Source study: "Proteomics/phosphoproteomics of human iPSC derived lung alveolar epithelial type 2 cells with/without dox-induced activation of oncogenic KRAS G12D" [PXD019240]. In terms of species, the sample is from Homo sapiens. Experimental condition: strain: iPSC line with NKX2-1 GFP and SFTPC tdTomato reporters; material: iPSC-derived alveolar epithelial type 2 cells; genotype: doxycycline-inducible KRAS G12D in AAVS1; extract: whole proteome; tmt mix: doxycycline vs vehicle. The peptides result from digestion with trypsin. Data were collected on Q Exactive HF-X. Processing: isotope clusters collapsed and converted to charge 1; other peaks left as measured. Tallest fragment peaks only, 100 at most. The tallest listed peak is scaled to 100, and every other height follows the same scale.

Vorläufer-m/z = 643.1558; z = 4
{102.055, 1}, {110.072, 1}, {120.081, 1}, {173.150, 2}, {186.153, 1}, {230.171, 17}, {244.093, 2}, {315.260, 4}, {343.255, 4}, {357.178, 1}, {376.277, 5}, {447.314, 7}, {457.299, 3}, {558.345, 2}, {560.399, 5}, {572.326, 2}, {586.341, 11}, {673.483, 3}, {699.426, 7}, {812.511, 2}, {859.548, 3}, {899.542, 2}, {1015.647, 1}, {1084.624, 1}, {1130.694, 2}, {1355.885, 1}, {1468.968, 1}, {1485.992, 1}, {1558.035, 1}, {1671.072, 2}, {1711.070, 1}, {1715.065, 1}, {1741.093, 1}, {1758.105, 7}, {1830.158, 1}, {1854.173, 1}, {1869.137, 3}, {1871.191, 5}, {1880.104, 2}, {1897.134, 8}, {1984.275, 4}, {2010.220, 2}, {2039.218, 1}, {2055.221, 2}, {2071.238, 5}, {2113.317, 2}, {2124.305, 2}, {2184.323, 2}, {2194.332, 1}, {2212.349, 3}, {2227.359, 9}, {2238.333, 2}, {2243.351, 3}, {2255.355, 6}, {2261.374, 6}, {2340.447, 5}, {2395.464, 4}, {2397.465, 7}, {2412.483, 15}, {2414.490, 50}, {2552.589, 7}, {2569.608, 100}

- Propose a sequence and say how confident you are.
  - (tmt)-INEILSNALK(tmt)RGEIIAK(tmt), 0.99

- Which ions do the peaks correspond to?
  * 2569.608 = prec
* 230.171 = intact tag
* 586.341 = b3
* 2227.359 = y16
* 1897.134 = b13
* 1758.105 = y12
* 447.314 = y2
* 699.426 = b4
* 1871.191 = y13
* 560.399 = y3
* 376.277 = y1
* 1984.275 = y14
* 343.255 = b1
* 315.260 = a1
* 1869.137 = a13
* 859.548 = y6
* 457.299 = b2
* 673.483 = y4
* 812.511 = b5
* 1880.104 = b13-NH3
* 1671.072 = y11
* 558.345 = a3
* 2113.317 = y15
* 2010.220 = b14
* 899.542 = b6
* 1468.968 = y9-NH3
* 1741.093 = y12-NH3
* 1854.173 = y13-NH3
* 102.055 = Imm-E
* 357.178 = int NEI
* 1084.624 = b8
* 1711.070 = b11
* 1015.647 = y7
* 2194.332 = b16
* 1355.885 = y8-NH3
* 1485.992 = y9

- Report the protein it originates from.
  Heterogeneous nuclear ribonucleoprotein M (HNRNPM, P52272), residues 372 to 388.

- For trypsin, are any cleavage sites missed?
  The number of missed sites is 2: after K10 and R11.

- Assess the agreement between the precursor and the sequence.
  Calculated m/z: 643.1557; error: +0.2 ppm.

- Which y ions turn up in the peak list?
  y1, y2, y3, y4, y6, y7, y9, y11, y12, y13, y14, y15 and y16.